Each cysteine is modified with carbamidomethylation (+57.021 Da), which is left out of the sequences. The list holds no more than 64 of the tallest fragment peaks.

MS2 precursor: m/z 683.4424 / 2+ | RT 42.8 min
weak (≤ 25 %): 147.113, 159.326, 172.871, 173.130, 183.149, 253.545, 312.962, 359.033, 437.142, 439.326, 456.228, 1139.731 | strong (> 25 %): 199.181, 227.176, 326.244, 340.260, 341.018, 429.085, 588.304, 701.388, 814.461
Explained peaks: 147.113 -> y1, 588.304 -> y5, 701.388 -> y6, 814.461 -> y7, 227.176 -> b2, 340.260 -> b3, 199.181 -> a2, 326.244 -> int. LLV, 439.326 -> int. ILLV
Best hit: IILLVILPENTK
Estimated probability: 0.99
Lower-ranked matches: none found
Mods: none
Formula: C65H116N14O17
Calculated monoisotopic mass: 1364.8643 Da
Backbone bonds with an ion: 6 of 11
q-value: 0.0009
Precursor neutral mass: 1364.870 Da
Order not shown by the fragments: L4-V5, P8-T11

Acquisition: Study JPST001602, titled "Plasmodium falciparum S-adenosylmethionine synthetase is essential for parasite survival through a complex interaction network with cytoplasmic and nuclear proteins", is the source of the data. Experimental condition: organism: Plasmodium falciparum; strain: NF54; extract: streptavidin pull-down of biotinylated proteins; method: nanoLC-MS/MS Orbitrap Exploris 480 DDA positive mode. Protease used: trypsin. MS2 fragmentation method: HCD.